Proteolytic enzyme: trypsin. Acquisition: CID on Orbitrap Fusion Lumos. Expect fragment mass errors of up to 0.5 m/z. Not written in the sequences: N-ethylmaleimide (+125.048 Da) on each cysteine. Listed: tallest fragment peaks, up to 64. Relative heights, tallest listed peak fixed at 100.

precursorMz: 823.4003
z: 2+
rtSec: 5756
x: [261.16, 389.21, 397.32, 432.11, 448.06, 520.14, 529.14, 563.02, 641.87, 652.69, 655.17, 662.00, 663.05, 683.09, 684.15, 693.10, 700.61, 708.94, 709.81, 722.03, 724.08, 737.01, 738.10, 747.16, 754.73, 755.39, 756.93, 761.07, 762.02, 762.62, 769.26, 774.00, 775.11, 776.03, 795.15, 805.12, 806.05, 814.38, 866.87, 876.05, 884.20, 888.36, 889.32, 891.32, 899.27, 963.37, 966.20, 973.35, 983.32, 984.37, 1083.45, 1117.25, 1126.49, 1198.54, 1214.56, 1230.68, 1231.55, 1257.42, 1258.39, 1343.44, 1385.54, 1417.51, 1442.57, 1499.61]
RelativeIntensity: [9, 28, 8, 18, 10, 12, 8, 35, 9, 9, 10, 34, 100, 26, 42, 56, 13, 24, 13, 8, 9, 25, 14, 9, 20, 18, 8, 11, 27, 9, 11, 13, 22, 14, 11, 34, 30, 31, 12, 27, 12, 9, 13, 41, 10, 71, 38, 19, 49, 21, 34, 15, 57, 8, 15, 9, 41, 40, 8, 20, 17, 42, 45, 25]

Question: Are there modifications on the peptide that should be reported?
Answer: No.

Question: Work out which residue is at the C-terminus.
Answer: Lysine, i.e. K.

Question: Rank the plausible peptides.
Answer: FIQMYSDVVMEVGK [secure, 99%]

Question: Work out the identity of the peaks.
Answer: [(261.16, "b2"), (389.21, "b3"), (432.11, "y4"), (520.14, "b4"), (563.02, "y5"), (655.17, "a5"), (662.00, "y6"), (683.09, "b5"), (693.10, "y12++"), (814.38, "precursor-H2O++"), (963.37, "y9"), (1083.45, "b9"), (1126.49, "y10"), (1214.56, "b10"), (1257.42, "y11"), (1258.39, "y11 iso1"), (1343.44, "b11"), (1385.54, "y12"), (1442.57, "b12"), (1499.61, "b13")]

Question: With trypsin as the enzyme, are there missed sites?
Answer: Zero.

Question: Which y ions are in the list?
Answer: y4, y5, y6, y9, y10, y11 and y12.

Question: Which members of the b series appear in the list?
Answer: b2, b3, b4, b5, b9, b10, b11, b12 and b13.